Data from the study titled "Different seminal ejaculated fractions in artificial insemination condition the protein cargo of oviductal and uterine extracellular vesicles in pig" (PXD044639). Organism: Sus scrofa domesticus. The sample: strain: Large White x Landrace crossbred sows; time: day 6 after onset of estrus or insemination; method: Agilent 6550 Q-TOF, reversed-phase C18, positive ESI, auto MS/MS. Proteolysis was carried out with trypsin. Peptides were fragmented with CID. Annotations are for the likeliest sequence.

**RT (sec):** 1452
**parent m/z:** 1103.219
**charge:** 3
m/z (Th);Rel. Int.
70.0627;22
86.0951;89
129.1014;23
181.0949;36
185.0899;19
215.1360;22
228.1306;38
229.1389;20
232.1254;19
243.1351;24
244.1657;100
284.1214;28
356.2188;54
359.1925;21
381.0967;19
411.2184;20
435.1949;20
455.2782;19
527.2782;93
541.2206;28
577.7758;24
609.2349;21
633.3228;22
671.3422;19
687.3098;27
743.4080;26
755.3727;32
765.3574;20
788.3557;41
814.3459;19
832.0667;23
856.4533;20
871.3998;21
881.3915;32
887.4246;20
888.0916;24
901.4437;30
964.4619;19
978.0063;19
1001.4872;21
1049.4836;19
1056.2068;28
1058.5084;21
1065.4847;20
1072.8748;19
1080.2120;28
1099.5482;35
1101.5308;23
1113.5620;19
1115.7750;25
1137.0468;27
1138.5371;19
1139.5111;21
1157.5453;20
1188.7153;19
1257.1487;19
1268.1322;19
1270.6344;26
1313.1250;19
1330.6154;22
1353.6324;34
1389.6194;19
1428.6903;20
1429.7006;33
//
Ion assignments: 244.1657 (y2), 359.1925 (y3), 527.2782 (y5), 687.3098 (y6), 788.3557 (y7), 901.4437 (y8), 1353.6324 (y12), 215.1360 (b2), 887.4246 (b8), 1099.5482 (b10), 129.1014 (y1-H2O), 541.2206 (b5-H2O), 284.1214 (int(PAD)), 356.2188 (int(LEI)), 70.0627 (imm. P), 86.0951 (imm. L/I)
Best hit: ITDNDIQSLVLEIEGTNVSTTYITC(cam)PADPK
Probability: 90%
Chemical formula: C142H231N35O53S | Share of listed intensity explained: 38% | Cleavages seen: 10 of 29 | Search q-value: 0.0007 | Protein match: Cilia and flagella associated protein 20 (CFAP20, A0A8D1E1B5) | Location: 37-66 | Precursor neutral mass: 3306.635 Da